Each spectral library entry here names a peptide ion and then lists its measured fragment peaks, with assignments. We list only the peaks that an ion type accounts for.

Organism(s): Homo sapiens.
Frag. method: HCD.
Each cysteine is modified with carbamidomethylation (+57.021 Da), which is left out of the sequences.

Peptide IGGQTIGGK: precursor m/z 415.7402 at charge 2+
129.103 <12.6%> y(1)-H2O
130.087 <1.8%> y(1)-NH3
143.118 <5.2%> a(2)
147.114 <4.9%> y(1)
171.114 <9.8%> b(2)
186.088 <1.2%> int(GQ)
187.145 <9.5%> int(TI-CO)
197.129 <2.0%> int(TI-H2O)
204.135 <1.7%> y(2)
215.140 <1.7%> int(TI)
228.135 <1.3%> b(3)
261.157 <14.9%> y(3)
344.156 <3.7%> int(GGQT)
374.243 <6.8%> y(4)
439.233 <5.0%> b(5)-H2O
457.244 <1.7%> b(5)
475.288 <11.0%> y(5)
586.321 <1.2%> y(6)-NH3
603.346 <1.2%> y(6)
660.368 <24.5%> y(7)
699.384 <4.3%> y(8)-H2O
700.368 <1.8%> y(8)-NH3
717.390 <100.0%> y(8)
P(correct): 99%

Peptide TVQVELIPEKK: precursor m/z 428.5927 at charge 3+
129.103 <31.4%> y(1)-H2O
130.087 <4.3%> y(1)-NH3
147.113 <9.4%> y(1)
173.129 <81.2%> a(2)
183.114 <10.2%> b(2)-H2O
199.109 <6.3%> int(PE-CO)
200.141 <11.3%> int(VQ-CO)
201.124 <17.3%> b(2)
211.108 <5.8%> int(VE-H2O)
227.104 <15.6%> int(PE)
228.135 <11.8%> int(VQ)
229.119 <6.1%> int(VE)
242.152 <5.6%> y(4)-H2O^2
243.135 <4.1%> int(EL)
251.156 <14.6%> y(4)^2
257.198 <6.4%> y(2)-H2O
275.209 <33.6%> y(2)
329.184 <14.7%> b(3)
339.167 <5.9%> int(QVE-H2O)
355.199 <21.2%> int(PEK)
357.177 <10.8%> int(QVE)
386.244 <5.4%> y(3)-H2O
404.252 <5.8%> y(3)
410.241 <2.9%> b(4)-H2O
470.263 <4.3%> int(QVEL)
483.294 <4.7%> y(4)-H2O
501.305 <100.0%> y(4)
533.322 <17.1%> y(9)-H2O^2
539.286 <5.6%> b(5)-H2O
557.296 <9.3%> b(5)
614.390 <10.7%> y(5)
652.368 <5.1%> b(6)-H2O
670.379 <3.7%> b(6)
727.473 <7.9%> y(6)
838.513 <3.0%> y(7)-H2O
856.518 <14.0%> y(7)
P(correct): 99%